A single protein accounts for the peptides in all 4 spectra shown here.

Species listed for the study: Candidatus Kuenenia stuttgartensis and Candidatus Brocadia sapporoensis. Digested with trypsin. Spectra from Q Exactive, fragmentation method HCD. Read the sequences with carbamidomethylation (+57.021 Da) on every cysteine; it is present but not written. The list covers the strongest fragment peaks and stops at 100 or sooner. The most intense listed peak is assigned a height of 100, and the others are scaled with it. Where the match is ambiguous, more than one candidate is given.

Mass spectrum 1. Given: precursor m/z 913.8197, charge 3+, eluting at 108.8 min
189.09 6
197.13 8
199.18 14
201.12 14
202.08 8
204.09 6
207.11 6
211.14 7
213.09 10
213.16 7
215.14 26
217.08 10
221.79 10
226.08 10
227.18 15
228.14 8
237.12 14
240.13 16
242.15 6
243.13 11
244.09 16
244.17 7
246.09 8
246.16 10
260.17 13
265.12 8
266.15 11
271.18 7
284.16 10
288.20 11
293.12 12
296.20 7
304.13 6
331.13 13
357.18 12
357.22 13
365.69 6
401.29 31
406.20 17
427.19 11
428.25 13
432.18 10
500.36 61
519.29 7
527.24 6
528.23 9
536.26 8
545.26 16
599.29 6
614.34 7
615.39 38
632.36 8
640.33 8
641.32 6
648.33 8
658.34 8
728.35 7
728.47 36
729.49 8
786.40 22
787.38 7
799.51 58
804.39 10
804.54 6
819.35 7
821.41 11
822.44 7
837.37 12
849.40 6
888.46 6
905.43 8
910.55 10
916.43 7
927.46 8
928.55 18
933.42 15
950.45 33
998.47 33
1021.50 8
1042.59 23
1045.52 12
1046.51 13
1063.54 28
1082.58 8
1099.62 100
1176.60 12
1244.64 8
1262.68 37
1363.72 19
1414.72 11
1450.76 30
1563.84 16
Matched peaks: 288.20 = y2; 401.29 = y3; 500.36 = y4; 615.39 = y5; 728.47 = y6; 799.51 = y7; 928.55 = y8; 1042.59 = y9; 1099.62 = y10; 1262.68 = y11; 1363.72 = y12; 1450.76 = y13; 1563.84 = y14; 215.14 = b2; 545.26 = b5; 658.34 = b6; 821.41 = b7; 950.45 = b8; 1063.54 = b9; 1176.60 = b10; 271.18 = y2-NH3; 910.55 = y8-H2O; 1082.58 = y10-NH3; 197.13 = b2-H2O; 284.16 = b3-H2O; 527.24 = b5-H2O; 528.23 = b5-NH3; 640.33 = b6-H2O; 641.32 = b6-NH3; 804.39 = b7-NH3; 933.42 = b8-NH3; 1045.52 = b9-H2O; 1046.51 = b9-NH3; 189.09 = int(TS); 199.18 = int(LL-CO); 201.12 = int(LS); 202.08 = int(SN); 213.16 = int(VL); 226.08 = int(NE-H2O); 227.18 = int(LL); 237.12 = int(TY-CO); 243.13 = int(EL); 244.09 = int(NE); 265.12 = int(TY); 293.12 = int(YE); 331.13 = int(SNE); 357.18 = int(NEL); 406.20 = int(ELY); 519.29 = int(LYEL)
Peptide candidates:
  ITSNELYELLLSTYGNEALDVLIR, probability 90%

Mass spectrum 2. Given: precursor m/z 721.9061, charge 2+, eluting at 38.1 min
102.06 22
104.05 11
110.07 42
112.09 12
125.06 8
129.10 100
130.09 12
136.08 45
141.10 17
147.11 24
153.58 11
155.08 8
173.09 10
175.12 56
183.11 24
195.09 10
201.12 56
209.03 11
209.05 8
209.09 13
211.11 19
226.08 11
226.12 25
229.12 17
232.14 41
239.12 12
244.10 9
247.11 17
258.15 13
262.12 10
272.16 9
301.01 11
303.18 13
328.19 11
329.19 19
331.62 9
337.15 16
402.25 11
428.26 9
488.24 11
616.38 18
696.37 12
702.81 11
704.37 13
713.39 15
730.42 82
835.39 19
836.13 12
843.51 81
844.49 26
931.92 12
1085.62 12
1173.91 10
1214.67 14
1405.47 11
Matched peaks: 175.12 = y1; 303.18 = y2; 402.25 = y3; 616.38 = y5; 730.42 = y6; 843.51 = y7; 1085.62 = y9; 1214.67 = y10; 229.12 = b2; 713.39 = b6; 211.11 = b2-H2O; 696.37 = b6-NH3; 102.06 = a1; 201.12 = a2; 112.09 = immonium R-NH3
Peptide candidates:
  EVENKINTLVQR, probability 99%

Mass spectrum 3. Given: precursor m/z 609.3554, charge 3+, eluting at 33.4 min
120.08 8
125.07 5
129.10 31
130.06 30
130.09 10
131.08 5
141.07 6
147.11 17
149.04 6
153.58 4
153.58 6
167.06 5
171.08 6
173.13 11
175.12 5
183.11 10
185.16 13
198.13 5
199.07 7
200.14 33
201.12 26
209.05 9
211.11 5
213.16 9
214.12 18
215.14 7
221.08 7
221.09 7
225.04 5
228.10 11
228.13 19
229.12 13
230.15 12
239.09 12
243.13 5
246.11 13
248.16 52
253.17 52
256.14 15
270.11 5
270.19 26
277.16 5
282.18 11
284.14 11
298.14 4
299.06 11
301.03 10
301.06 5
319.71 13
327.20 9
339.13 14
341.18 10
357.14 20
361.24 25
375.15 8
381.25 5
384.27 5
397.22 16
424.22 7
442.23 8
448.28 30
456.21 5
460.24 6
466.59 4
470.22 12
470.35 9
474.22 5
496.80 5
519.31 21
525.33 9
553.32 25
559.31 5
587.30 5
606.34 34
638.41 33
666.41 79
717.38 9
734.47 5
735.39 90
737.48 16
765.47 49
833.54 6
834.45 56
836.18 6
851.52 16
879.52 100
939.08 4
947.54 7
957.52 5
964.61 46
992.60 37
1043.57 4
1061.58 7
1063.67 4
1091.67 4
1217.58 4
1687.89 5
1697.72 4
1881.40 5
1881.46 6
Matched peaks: 147.11 = y1; 248.16 = y2; 361.24 = y3; 448.28 = y4; 519.31 = y5; 606.34 = y6; 735.39 = y7; 834.45 = y8; 947.54 = y9; 1061.58 = y10; 270.19 = b2; 553.32 = b4; 277.16 = b4^2+; 666.41 = b5; 765.47 = b6; 879.52 = b7; 992.60 = b8; 496.80 = b8^2+; 1091.67 = b9; 129.10 = y1-H2O; 130.09 = y1-NH3; 230.15 = y2-H2O; 717.38 = y7-H2O; 1043.57 = y10-H2O; 253.17 = b2-NH3; 175.12 = b3-H2O^2+; 525.33 = a4; 638.41 = a5; 737.48 = a6; 851.52 = a7; 964.61 = a8; 1063.67 = a9; 173.13 = int(SI-CO); 183.11 = int(SI-H2O); 185.16 = int(LV-CO); 200.14 = int(NL-CO); 201.12 = int(SI); 211.11 = int(VE-H2O); 213.16 = int(LV); 214.12 = int(VN); 215.14 = int(IT); 228.10 = int(SAS-H2O); 228.13 = int(NL); 229.12 = int(VE); 246.11 = int(SAS); 256.14 = int(PW-CO); 284.14 = int(PW); 327.20 = int(LVN); 375.15 = int(ESAS); 397.22 = int(PWL)
Peptide candidates:
  LRPWLVNLVESASITK, probability 99%

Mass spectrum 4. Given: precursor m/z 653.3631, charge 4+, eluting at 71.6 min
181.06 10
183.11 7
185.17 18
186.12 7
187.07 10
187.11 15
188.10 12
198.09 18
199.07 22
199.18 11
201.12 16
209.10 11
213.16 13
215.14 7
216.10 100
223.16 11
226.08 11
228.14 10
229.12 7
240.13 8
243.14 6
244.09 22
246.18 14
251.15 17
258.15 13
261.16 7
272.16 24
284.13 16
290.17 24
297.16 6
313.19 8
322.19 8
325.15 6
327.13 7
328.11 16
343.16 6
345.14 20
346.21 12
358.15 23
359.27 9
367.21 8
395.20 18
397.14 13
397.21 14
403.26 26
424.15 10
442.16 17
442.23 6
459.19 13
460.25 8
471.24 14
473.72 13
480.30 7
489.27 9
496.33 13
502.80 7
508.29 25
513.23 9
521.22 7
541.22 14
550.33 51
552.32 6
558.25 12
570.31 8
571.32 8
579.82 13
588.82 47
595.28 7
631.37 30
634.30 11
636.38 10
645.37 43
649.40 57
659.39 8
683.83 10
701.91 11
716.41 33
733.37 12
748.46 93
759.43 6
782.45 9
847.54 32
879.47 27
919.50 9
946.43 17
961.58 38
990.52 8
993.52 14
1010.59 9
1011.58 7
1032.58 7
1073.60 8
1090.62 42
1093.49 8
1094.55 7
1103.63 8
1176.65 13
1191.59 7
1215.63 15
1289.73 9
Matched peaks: 246.18 = y2; 359.27 = y3; 496.33 = y4; 659.39 = y5; 716.41 = y6; 879.47 = y7; 993.52 = y8; 1094.55 = y9; 187.11 = b2; 258.15 = b3; 395.20 = b4; 508.29 = b5; 636.38 = b6; 919.50 = b9; 460.25 = b9^2+; 1032.58 = b10; 1176.65 = b12; 588.82 = b12^2+; 1289.73 = b13; 645.37 = b13^2+; 701.91 = b14^2+; 1191.59 = y10-NH3; 240.13 = b3-H2O; 579.82 = b12-H2O^2+; 480.30 = a5; 284.13 = int(PGE); 322.19 = int(AHL); 358.15 = int(GYH); 397.21 = int(PGEL); 471.24 = int(GYHI)
Peptide candidates:
  SVAHLKPGELSGIINTNYGYHIVK, probability 90%

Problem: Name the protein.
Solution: Peptidyl-prolyl cis-trans isomerase ppiD (psrA, Q1Q5X6, Kuenenia stuttgartiensis).

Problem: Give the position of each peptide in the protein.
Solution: ITSNELYELLLSTYGNEALDVLIR (56-79), EVENKINTLVQR (98-109), SVAHLKPGELSGIINTNYGYHIVK (243-266), LRPWLVNLVESASITK (298-313).

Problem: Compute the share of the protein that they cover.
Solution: That is 76 of 318 residues, so 24%.